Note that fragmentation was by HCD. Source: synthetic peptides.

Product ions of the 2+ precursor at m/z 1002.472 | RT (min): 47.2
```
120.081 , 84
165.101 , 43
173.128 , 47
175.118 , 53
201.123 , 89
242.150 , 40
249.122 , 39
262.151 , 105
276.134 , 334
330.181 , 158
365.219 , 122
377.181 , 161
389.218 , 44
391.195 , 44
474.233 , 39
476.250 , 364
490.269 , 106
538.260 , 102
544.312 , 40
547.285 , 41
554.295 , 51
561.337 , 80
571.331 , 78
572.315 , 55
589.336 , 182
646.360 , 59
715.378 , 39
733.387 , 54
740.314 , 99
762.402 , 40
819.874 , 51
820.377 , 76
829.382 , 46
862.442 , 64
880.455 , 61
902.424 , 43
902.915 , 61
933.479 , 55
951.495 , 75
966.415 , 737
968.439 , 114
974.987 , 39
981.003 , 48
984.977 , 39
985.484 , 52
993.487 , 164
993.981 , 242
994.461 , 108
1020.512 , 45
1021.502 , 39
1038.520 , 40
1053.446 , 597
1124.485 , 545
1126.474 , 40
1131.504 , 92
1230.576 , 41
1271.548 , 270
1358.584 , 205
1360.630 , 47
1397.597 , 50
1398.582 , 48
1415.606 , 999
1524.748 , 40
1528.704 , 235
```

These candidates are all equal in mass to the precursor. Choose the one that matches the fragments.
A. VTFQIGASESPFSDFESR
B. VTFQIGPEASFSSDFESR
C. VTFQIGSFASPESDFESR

Select C (VTFQIGSFASPESDFESR).

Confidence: 99%
Fragment ions:
120.08 → imm(F)
173.13 → a2
175.12 → y1
201.12 → b2
242.15 → internal QI
249.12 → internal TF
262.15 → y2
276.13 → internal FQ
330.18 → b3-H2O
377.18 → internal TFQ
389.22 → internal FQI
391.20 → y3
476.25 → b4
490.27 → internal TFQI
538.26 → y4
561.34 → a5
571.33 → b5-H2O
572.32 → b5-NH3
589.34 → b5
646.36 → b6
715.38 → b7-H2O
733.39 → b7
740.31 → y6
819.87 → y15-H2O++
820.38 → y15-NH3++
862.44 → b8-H2O
880.46 → b8
902.42 → y16++
933.48 → b9-H2O
951.50 → b9
966.42 → y8
1020.51 → b10-H2O
1021.50 → b10-NH3
1038.52 → b10
1053.45 → y9
1124.49 → y10
1271.55 → y11
1358.58 → y12
1397.60 → y13-H2O
1398.58 → y13-NH3
1415.61 → y13
1528.70 → y14